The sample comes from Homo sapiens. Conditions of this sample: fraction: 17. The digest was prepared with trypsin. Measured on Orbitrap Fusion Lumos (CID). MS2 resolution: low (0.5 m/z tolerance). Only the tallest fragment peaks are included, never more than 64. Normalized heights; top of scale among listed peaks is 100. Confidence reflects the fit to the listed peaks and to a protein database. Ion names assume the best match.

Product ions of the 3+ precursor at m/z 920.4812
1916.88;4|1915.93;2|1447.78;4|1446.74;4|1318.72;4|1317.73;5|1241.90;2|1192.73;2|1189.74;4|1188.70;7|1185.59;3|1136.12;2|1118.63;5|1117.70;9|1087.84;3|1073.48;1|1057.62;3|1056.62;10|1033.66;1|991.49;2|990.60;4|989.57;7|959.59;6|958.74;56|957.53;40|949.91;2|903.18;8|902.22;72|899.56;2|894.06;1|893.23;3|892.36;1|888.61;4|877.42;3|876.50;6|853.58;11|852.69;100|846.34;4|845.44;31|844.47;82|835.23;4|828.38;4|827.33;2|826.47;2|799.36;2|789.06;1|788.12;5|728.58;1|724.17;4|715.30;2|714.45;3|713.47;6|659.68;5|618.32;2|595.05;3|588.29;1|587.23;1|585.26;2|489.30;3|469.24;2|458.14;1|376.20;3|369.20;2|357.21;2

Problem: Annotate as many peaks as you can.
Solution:
ion	m/z
y3	376.20
y4	489.30
y5	618.32
y7	844.47
y8	957.53
y9	1056.62
y10	1185.59
b4	713.47
b5	876.50
b6	989.57
b7	1117.70
b8	1188.70
b9	1317.73
b10	1446.74
b10++	724.17
b11++	788.12
b12++	852.69
b13++	902.22
b14++	958.74
y7-H2O	826.47
y7-NH3	827.33
b13-H2O++	893.23
b4 iso1	714.45
y7 iso1	845.44
b5 iso1	877.42
b6 iso1	990.60
y9 iso1	1057.62
b7 iso1	1118.63
b8 iso1	1189.74
b9 iso1	1318.72
b10 iso1	1447.78

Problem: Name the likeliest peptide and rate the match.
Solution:
1) [TMT6plex]-LQEIYLQAEEQEVLPEELSNR: 0.99

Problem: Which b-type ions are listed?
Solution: b4, b5, b6, b7, b8, b9, b10, b11, b12, b13 and b14.

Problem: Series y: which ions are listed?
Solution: y3, y4, y5, y7, y8, y9 and y10.

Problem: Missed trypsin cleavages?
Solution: Count: 0.

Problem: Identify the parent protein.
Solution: Uncharacterized protein CXorf38 (CXorf38, Q8TB03), residues 251 to 271.